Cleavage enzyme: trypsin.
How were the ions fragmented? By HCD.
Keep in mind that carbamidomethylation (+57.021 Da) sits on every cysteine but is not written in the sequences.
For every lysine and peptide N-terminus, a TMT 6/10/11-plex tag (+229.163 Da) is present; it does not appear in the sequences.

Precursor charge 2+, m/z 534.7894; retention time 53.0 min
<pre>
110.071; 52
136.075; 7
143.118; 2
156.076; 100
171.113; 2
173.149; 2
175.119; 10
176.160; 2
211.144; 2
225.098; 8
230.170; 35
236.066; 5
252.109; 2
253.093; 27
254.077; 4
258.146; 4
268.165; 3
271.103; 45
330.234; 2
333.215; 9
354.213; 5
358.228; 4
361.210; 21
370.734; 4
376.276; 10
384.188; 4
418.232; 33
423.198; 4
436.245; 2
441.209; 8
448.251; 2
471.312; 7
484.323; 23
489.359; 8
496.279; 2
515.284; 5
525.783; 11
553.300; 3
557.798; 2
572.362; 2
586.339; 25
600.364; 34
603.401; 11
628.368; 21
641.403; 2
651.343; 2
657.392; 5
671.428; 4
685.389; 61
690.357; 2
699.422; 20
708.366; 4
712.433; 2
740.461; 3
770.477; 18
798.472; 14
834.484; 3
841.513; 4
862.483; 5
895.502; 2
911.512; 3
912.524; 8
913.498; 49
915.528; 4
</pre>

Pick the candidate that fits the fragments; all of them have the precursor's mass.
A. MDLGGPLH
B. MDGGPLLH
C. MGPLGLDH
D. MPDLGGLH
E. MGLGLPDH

Answer: C (MGPLGLDH).

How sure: 99%
Ion assignments: immonium H 110.071, LG-CO internal 143.118, y1 156.076, LG internal 171.113, PL internal 211.144, whole tag 230.170, y2-H2O 253.093, GPL internal 268.165, y2 271.103, a1 333.215, b1 361.210, y3 384.188, b2 418.232, y4-H2O 423.198, y4 441.209, PLGLD internal 496.279, b3 515.284, prec-H2O^2+ 525.783, b4 628.368, y6 651.343, a5 657.392, b5 685.389, y7-H2O 690.357, y7 708.366, a6 770.477, b6 798.472, b7 913.498